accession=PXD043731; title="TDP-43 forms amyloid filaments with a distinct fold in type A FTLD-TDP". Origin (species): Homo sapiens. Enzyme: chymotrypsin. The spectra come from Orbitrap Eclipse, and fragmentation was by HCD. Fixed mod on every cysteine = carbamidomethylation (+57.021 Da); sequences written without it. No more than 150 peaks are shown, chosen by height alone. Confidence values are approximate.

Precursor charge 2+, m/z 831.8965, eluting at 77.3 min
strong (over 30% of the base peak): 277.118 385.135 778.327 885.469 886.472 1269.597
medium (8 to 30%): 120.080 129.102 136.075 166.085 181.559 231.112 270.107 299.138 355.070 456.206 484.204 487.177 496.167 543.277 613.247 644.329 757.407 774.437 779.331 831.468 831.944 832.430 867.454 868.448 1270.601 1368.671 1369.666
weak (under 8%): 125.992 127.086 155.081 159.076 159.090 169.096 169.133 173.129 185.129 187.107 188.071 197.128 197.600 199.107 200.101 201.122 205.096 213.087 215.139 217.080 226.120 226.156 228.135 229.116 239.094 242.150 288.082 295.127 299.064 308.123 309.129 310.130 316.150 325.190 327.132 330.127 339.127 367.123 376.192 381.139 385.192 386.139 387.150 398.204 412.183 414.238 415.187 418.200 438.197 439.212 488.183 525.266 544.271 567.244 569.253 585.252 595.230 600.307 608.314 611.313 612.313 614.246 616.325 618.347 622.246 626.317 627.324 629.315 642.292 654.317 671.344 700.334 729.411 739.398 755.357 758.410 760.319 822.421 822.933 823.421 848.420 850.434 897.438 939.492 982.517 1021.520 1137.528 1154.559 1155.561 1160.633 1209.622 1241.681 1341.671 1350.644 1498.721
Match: KGDLETLQPGDDVEF, 0.99
Modifications: none
Molecular formula: C72H111N17O28
Monoisotopic mass: 1661.7784 Da
Explained intensity: 63%
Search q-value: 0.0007
Protein match: Cold shock domain-containing protein E1 (CSDE1, O75534)
Neutral mass: 1661.778 Da
Peak labels:
- y1, 166.085
- y2, 295.127
- y7, 778.327
- b4, 414.238
- b5, 543.277
- b6, 644.329
- b7, 757.407
- b8, 885.469
- b9, 982.517
- b11, 1154.559
- b12, 1269.597
- b13, 1368.671
- y2-18, 277.118
- y3-18, 376.192
- y7-18, 760.319
- b2-17, 169.096
- b5-18, 525.266
- b6-18, 626.317
- b7-18, 739.398
- b8-18, 867.454
- b8-17, 868.448
- b10-18, 1021.520
- b11-17, 1137.528
- b13-18, 1350.644
- a7, 729.411
- int PG-28, 127.086
- int PG, 155.081
- int TL-18, 197.128
- int DL-28, 201.122
- int TL, 215.139
- int QP, 226.120
- int DL, 229.116
- int LQ, 242.150
- int PGD, 270.107
- int GDD, 288.082
- int DDV, 330.127
- int PGDD, 385.135
- int GDDV, 387.150
- int PGDDV, 484.204
- int PGDDVE, 613.247
- Imm-F, 120.080
- int PGDD isotope, 386.139
- int PGDDVE isotope, 614.246
- b7 isotope, 758.410
- y7 isotope, 779.331
- b8 isotope, 886.472
- b11 isotope, 1155.561
- b12 isotope, 1270.601
- b13 isotope, 1369.666